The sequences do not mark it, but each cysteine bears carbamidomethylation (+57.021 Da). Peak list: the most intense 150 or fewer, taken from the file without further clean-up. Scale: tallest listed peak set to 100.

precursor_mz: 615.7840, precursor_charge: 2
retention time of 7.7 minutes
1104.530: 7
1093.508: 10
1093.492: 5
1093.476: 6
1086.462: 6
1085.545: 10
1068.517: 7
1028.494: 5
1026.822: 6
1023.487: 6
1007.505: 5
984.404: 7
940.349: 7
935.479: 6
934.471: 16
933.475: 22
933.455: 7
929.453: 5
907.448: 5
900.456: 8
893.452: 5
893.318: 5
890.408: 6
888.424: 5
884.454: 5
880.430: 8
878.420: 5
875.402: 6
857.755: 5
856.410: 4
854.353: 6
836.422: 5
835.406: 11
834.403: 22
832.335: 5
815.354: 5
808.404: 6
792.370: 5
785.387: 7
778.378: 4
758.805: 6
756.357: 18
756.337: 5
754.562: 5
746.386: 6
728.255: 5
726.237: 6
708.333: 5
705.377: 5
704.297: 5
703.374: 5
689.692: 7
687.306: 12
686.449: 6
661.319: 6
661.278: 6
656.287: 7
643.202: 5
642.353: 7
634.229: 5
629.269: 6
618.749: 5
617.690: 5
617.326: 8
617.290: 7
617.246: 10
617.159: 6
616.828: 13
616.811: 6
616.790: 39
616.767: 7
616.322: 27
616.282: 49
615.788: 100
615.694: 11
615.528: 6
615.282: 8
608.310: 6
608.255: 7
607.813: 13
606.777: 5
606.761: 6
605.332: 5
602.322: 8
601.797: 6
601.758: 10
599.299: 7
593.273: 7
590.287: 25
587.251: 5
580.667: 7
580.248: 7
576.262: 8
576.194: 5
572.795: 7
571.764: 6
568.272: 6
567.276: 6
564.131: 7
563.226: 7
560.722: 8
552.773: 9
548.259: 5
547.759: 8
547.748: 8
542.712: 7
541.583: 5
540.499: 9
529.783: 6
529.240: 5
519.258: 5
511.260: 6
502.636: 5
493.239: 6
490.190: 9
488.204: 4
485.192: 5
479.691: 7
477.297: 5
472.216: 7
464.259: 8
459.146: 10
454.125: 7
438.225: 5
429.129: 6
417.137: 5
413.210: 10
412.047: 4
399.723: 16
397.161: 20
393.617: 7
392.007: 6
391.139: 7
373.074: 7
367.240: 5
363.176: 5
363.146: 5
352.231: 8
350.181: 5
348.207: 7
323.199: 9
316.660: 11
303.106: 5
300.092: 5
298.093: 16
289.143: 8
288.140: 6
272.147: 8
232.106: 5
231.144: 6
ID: HCVMIATAGDR
How sure: high
Also possible: n/a
PTMs: only the fixed ones
Mass error: -9.0 ppm
Share of listed intensity explained: 21%
Cleavages seen: 6 of 10
Measured neutral mass: 1229.553 Da
Residues the ladder does not order: T7-R11
Ion assignments: 298.093 (b2), 397.161 (b3), 519.258 (y5), 590.287 (y6), 606.777 (prec-H2O 2+), 615.788 (prec 2+), 703.374 (y7), 834.403 (y8), 835.406 (y8 iso1), 933.475 (y9), 934.471 (y9 iso1), 935.479 (y9 iso2), 1093.508 (y10)

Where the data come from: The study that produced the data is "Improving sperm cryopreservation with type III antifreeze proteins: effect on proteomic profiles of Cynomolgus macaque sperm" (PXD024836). Experimental condition: organism: Macaca fascicularis; material: sperm. Digested with trypsin. Instrument | timsTOF Pro.